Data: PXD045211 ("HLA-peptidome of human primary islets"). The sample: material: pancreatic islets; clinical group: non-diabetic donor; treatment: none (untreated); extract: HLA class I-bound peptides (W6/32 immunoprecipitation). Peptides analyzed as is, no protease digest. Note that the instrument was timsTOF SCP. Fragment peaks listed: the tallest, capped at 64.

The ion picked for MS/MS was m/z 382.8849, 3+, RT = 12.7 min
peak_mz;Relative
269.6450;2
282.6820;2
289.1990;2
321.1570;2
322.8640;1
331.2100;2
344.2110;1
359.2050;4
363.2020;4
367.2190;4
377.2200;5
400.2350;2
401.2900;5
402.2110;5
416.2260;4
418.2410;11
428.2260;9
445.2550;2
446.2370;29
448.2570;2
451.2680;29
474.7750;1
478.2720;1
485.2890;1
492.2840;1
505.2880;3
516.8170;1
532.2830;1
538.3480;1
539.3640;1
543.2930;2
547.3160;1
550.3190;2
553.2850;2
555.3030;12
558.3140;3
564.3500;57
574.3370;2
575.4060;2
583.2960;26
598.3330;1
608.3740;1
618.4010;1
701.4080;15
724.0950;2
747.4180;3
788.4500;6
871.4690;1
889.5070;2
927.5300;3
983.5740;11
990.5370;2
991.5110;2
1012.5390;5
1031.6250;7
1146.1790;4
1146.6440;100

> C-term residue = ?
Tyrosine, written Y.

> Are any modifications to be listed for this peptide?
None to report.

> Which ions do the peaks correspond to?
451.2680 y3; 564.3500 y4; 282.6820 y4^2; 701.4080 y5; 788.4500 y6; 889.5070 y7; 445.2550 y7^2; 990.5370 y8; 359.2050 b3; 446.2370 b4; 583.2960 b5; 321.1570 y2-NH3; 547.3160 y4-NH3; 871.4690 y7-H2O; 428.2260 b4-H2O; 474.7750 b8-NH3^2; 331.2100 a3; 418.2410 a4; 555.3030 a5; 377.2200 prec-NH3^3; 1146.6440 prec

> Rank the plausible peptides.
RTTSHLLRY [secure, 99%]

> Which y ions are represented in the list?
y3, y4, y5, y6, y7 and y8.

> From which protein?
Histone-lysine N-methyltransferase 2A (KMT2A, Q03164), residues 1655 to 1663.